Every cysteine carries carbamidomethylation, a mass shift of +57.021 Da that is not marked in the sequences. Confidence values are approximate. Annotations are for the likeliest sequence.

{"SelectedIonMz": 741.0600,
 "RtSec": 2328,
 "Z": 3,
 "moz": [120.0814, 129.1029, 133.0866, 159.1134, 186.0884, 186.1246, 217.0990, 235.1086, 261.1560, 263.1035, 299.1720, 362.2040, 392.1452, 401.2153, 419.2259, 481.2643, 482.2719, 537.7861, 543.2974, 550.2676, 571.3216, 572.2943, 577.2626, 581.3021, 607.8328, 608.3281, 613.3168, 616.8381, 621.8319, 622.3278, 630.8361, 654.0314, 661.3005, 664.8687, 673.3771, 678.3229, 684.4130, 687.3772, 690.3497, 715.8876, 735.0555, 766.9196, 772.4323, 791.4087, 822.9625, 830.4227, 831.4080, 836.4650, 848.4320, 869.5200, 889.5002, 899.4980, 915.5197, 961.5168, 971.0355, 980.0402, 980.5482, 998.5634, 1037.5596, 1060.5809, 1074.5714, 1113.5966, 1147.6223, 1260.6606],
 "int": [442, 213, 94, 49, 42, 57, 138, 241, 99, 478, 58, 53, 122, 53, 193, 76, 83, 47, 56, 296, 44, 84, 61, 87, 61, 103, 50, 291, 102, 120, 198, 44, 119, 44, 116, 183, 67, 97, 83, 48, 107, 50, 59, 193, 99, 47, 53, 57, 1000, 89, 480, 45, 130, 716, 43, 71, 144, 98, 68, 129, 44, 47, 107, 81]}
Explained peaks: imm F 120.0814 | y1-H2O 129.1029 | internal GQ 186.0884 | internal GK 186.1246 | a2 235.1086 | y2 261.1560 | b2 263.1035 | internal GLQ 299.1720 | y3 362.2040 | b3 392.1452 | y4-H2O 401.2153 | y4 419.2259 | y9^2 481.2643 | b10^2 537.7861 | y5 550.2676 | b11-H2O^2 572.2943 | b5 577.2626 | b11^2 581.3021 | b12-H2O^2 621.8319 | b12-NH3^2 622.3278 | b12^2 630.8361 | y6-NH3 661.3005 | y6 678.3229 | b13^2 687.3772 | b6 690.3497 | b14^2 715.8876 | precursor-H2O^3 735.0555 | b15^2 772.4323 | y7 791.4087 | y16^2 822.9625 | y8-H2O 830.4227 | y8-NH3 831.4080 | b16^2 836.4650 | y8 848.4320 | y18^2 915.5197 | y9 961.5168 | y19-H2O^2 971.0355 | y19^2 980.0402 | y19^2 13C 980.5482 | y20^2 1037.5596 | y10 1060.5809 | b10 1074.5714 | y11 1147.6223 | b12 1260.6606
Putative peptide: FDEGKLKAGQSVIGLQMGTNK, 0.99
Mods: none; Elemental formula: C96H161N27O31S; Precursor mass error: +0.4 ppm; Protein match: Calponin-3 (CNN3, Q15417); Order taken from the database: G4-K5, K7-Q10, N20-K21

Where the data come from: Sample organism: Homo sapiens. The peptides result from digestion with trypsin. The method of fragmentation was HCD.